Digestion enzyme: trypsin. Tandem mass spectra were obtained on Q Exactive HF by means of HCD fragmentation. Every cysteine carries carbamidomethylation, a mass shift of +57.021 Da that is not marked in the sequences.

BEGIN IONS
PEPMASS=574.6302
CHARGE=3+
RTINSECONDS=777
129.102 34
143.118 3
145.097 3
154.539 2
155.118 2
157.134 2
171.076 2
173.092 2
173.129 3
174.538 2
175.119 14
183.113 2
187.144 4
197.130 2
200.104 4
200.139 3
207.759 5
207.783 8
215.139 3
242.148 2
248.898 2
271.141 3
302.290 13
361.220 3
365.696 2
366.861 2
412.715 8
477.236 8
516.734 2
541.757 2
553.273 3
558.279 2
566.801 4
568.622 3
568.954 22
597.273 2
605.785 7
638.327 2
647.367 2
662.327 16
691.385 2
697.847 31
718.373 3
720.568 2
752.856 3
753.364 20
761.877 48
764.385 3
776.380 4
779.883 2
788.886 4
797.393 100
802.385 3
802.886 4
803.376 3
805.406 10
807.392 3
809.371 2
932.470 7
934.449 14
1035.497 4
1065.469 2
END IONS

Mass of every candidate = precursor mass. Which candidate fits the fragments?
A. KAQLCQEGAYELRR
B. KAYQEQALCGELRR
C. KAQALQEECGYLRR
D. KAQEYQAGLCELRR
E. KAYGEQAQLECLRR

It's C: KAQALQEECGYLRR. Compare the matched b and y ions: 5 for A, 5 for B, 10 for C, 5 for D and 4 for E.

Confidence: 99%
Peaks accounted for:
y1: 175.12
b2-NH3: 183.11
int AQ: 200.10
b2: 200.14
int LQ: 242.15
int AQA: 271.14
y6 2+: 412.72
y7 2+: 477.24
y8 2+: 541.76
precursor-H2O 3+: 568.62
precursor-NH3 3+: 568.95
y9-NH3 2+: 597.27
y9 2+: 605.79
y5-NH3: 647.37
y10 2+: 662.33
y11 2+: 697.85
y12-NH3 2+: 753.36
y12 2+: 761.88
y13-NH3 2+: 788.89
y13 2+: 797.39
y6-NH3: 807.39
Probably mixed in: ITESEEVVSR/2 at m/z 574.79, with b2 215.14, y3 361.22, y6 718.37, y7 805.41, y8 934.45, y9 1035.50